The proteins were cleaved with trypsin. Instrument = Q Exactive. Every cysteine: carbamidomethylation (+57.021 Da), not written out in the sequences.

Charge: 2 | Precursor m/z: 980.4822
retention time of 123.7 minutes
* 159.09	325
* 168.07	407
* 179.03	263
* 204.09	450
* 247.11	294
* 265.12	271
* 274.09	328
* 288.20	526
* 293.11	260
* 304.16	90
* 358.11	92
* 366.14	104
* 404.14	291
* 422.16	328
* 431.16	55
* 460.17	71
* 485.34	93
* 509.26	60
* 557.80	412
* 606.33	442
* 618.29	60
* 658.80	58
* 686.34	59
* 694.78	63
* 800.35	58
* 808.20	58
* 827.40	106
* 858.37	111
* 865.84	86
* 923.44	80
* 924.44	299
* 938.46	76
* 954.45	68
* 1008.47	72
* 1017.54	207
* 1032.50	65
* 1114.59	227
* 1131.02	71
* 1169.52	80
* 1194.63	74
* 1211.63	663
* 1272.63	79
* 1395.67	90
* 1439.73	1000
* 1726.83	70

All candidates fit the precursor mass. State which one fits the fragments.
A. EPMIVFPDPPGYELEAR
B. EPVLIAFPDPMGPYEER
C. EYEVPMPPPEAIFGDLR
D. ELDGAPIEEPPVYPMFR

EYEVPMPPPEAIFGDLR, labeled C.

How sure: 99%
Labelled peaks: {"y13": 1439.73, "y11": 1211.63, "y2": 288.20, "y11^2": 606.33, "y10^2": 557.80, "b3": 422.16, "b3-H2O": 404.14, "a2": 265.12, "b2": 293.11, "y10": 1114.59, "y9": 1017.54, "b10": 1169.52, "y11-NH3": 1194.63}